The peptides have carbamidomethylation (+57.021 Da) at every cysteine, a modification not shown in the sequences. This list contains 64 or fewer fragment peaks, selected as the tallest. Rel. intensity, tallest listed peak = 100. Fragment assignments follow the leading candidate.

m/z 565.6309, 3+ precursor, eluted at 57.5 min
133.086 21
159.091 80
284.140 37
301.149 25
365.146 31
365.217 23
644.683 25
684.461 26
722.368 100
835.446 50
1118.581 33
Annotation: 365.217 y3+, 722.368 y6+, 835.446 y7+, 1118.581 y9+, 301.149 b3+, 284.140 PW internal, 365.146 SNY internal, 159.091 immonium W
Likeliest peptide: VSNYIPWIEEVAFK
Chance of being right: 90%
Modified residues: none
Mass error: -0.4 ppm
Share of listed intensity explained: 84%
Bonds covered: 5 of 13

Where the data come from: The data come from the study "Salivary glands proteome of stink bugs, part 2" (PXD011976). Organism(s): Nezara viridula. Conditions of this sample: material: salivary glands; sex and stage: mature female; extract: soluble protein extract, trypsin digest. The protease here was trypsin. Instrument used: Q Exactive Plus.